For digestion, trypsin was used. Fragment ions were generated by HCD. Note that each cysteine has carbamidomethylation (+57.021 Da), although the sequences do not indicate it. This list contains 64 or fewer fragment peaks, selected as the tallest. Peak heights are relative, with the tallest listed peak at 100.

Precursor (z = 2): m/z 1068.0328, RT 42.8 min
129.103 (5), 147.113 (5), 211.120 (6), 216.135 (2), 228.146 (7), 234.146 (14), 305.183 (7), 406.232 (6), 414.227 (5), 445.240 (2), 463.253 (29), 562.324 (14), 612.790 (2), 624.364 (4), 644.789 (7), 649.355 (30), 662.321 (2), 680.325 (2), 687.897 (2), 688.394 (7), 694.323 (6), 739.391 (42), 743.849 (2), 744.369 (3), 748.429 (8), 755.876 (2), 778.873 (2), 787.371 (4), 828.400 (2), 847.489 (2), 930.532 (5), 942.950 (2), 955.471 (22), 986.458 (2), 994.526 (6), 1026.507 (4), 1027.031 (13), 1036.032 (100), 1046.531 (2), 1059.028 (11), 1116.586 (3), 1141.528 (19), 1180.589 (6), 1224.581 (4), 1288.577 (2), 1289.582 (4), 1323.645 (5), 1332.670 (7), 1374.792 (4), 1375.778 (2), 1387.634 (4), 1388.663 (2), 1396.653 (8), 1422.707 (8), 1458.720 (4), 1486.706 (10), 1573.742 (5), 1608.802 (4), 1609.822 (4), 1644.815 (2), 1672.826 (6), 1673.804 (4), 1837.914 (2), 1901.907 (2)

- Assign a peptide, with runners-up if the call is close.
  ARWPLDTDADM[Oxidation]VVSVGTASK [confident]

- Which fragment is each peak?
  147.113 y1+, 234.146 y2+, 305.183 y3+, 406.232 y4+, 463.253 y5+, 562.324 y6+, 649.355 y7+, 748.429 y8+, 847.489 y9+, 994.526 y10+, 1180.589 y12+, 1396.653 y14+, 228.146 b2+, 414.227 b3+, 624.364 b5+, 739.391 b6+, 955.471 b8+, 1026.507 b9+, 1141.528 b10+, 1288.577 b11+, 644.789 b11++, 1387.634 b12+, 694.323 b12++, 1486.706 b13+, 743.849 b13++, 1573.742 b14+, 787.371 b14++, 1672.826 b15+, 1901.907 b18+, 129.103 y1-H2O+, 216.135 y2-H2O+, 445.240 y5-H2O+, 930.532 y10-CH4SO+, 1332.670 y14-CH4SO+, 211.120 b2-NH3+, 1323.645 b12-CH4SO+, 1422.707 b13-CH4SO+, 1608.802 b15-CH4SO+, 828.400 b15-NH3++, 1837.914 b18-CH4SO+, 942.950 b18-NH3++, 986.458 b19-NH3++, 1458.720 a13+, 1644.815 a15+, 1036.032 parent-CH4SO++, 1059.028 parent-H2O++

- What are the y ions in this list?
  y1, y2, y3, y4, y5, y6, y7, y8, y9, y10, y12 and y14.

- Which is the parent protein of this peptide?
  Protein-arginine deiminase type-1 (PADI1, Q9ULC6), residues 66 to 85.

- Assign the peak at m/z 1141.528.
  Ion b10+ is the peak at m/z 1141.528: the first 10 residues (ARWPLDTDAD), charge 1+.

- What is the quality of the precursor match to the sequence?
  +6.8 ppm, based on a calculated m/z of 1068.0255.